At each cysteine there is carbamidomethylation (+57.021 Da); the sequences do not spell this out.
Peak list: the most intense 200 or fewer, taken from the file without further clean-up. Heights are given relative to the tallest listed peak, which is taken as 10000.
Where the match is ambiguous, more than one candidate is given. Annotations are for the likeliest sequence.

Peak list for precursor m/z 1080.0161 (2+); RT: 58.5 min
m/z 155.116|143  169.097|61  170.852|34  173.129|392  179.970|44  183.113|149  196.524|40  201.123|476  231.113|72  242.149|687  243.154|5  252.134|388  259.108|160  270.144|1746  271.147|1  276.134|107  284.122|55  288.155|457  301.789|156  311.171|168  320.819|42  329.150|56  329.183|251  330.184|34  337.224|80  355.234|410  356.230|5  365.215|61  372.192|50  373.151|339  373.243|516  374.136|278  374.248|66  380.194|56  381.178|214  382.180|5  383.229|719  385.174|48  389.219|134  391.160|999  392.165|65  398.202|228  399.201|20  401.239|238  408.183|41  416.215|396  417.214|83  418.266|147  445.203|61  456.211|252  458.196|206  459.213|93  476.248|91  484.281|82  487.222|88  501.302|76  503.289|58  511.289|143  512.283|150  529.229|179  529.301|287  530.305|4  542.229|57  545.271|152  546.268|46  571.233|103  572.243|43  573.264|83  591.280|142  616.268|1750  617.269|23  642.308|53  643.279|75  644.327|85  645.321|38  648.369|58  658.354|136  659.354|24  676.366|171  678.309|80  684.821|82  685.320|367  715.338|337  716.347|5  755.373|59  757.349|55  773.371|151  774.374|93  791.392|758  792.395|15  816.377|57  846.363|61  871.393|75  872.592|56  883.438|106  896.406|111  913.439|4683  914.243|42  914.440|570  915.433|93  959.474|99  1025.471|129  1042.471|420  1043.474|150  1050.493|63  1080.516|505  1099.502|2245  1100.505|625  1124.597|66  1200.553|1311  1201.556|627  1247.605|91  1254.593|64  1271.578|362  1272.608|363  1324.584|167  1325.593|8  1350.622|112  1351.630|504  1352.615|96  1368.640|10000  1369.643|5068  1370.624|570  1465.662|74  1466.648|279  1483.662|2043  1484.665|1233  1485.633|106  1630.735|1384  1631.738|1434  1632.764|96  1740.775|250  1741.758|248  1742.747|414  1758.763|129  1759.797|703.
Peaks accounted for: 458.20 [y4], 529.23 [y5], 616.27 [y6], 715.34 [y7], 816.38 [y8], 913.44 [y9], 1042.47 [y10], 1099.50 [y11], 1200.55 [y12], 1271.58 [y13], 1368.64 [y14], 684.82 [y14²⁺], 1483.66 [y15], 1630.74 [y16], 201.12 [b2], 288.16 [b3], 401.24 [b4], 529.30 [b5], 676.37 [b6], 791.39 [b7], 959.47 [b9], 896.41 [y9-NH3], 1350.62 [y14-H2O], 1465.66 [y15-H2O], 1466.65 [y15-NH3], 1740.78 [y17-H2O], 871.39 [y17-NH3²⁺], 183.11 [b2-H2O], 270.14 [b3-H2O], 383.23 [b4-H2O], 511.29 [b5-H2O], 658.35 [b6-H2O], 173.13 [a2], 373.24 [a4], 501.30 [a5], 648.37 [a6], 169.10 [internal PA], 242.15 [internal IQ], 276.13 [internal QF], 284.12 [internal DPA], 311.17 [internal SIQ-H2O], 329.18 [internal SIQ], 385.17 [internal DPAT], 389.22 [internal IQF], 391.16 [internal QFD], 416.22 [internal SSIQ], 456.21 [internal PATGE], 476.25 [internal SIQF], 243.15 [internal IQ 13C], 271.15 [b3-H2O 13C], 330.18 [internal SIQ 13C], 374.25 [a4 13C], 392.17 [internal QFD 13C], 417.21 [internal SSIQ 13C], 530.31 [b5 13C], 617.27 [y6 13C], 659.35 [b6-H2O 13C], 716.35 [y7 13C], 792.40 [b7 13C], 914.44 [y9 13C], 1043.47 [y10 13C], 1100.51 [y11 13C], 1201.56 [y12 13C], 1369.64 [y14 13C], 1484.67 [y15 13C], 1631.74 [y16 13C]
Best match: LSSIQFDPATGEPTVSAEN[-17.0265]GR - medium
Observed mass: 2158.018 Da

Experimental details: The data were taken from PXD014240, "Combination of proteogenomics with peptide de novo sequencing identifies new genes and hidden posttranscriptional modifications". Sample from Sordaria macrospora. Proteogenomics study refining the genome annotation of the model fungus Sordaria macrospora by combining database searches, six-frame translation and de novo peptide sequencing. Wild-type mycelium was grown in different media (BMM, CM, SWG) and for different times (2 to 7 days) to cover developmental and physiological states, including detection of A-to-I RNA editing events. The sample: strain: R19027 (wild type); genotype: wild type; genome: PRJNA391581; material: mycelium; time: 7 days; medium: BMM liquid medium; method: trypsin digestion, pH 8. The digesting enzyme was trypsin.